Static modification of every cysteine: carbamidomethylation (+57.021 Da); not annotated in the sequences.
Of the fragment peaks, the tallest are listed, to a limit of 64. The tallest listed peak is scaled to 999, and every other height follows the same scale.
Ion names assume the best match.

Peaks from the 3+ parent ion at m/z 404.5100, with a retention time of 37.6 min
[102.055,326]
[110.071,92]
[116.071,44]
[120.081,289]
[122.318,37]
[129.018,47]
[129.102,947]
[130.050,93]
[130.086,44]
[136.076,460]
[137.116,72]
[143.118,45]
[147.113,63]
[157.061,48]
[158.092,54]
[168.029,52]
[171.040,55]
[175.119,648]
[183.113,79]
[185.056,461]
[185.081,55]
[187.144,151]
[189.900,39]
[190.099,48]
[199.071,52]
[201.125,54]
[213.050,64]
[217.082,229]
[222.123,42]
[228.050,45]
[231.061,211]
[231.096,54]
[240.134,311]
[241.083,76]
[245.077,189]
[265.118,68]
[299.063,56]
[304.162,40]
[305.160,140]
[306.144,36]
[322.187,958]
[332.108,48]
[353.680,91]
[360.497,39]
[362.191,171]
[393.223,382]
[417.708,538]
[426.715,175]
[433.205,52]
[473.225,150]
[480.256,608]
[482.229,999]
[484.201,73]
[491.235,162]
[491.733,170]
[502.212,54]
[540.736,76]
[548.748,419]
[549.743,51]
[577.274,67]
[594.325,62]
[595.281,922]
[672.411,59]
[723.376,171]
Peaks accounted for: y1 175.12; y2 322.19; y3 393.22; y4 480.26; y5 595.28; y6 723.38; y6²⁺ 362.19; y7²⁺ 426.72; y8²⁺ 491.24; y9²⁺ 548.75; b2 231.06; y1-NH3 158.09; y2-NH3 305.16; y5-H2O 577.27; y6-NH3²⁺ 353.68; y7-H2O²⁺ 417.71; y8-H2O²⁺ 482.23; b2-H2O 213.05; a3 332.11; int(N[+0.9840]E-CO) 217.08; int(N[+0.9840]E) 245.08; int(SAF) 306.14; int(N[+0.9840]EEK) 502.21; immonium E 102.06; immonium F 120.08; y8²⁺ 13C 491.73
Candidate: DN[+0.9840]EEKDSAFR (confidence 99%)
PTMs: deamidation on N2; Calculated mass: 1210.5102 Da; Matched intensity: 65%; Bonds covered: 9 of 9; Stretches of unproven order: none

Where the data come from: The sample analysed here came from Homo sapiens. The sample: material: prostate tissue, FFPE radical prostatectomy; method: Super-SILAC spike-in standard, Q Exactive; extract: whole cell protein extract, FASP digest, SAX fractionation. Cleaved with trypsin. Fragmentation: HCD.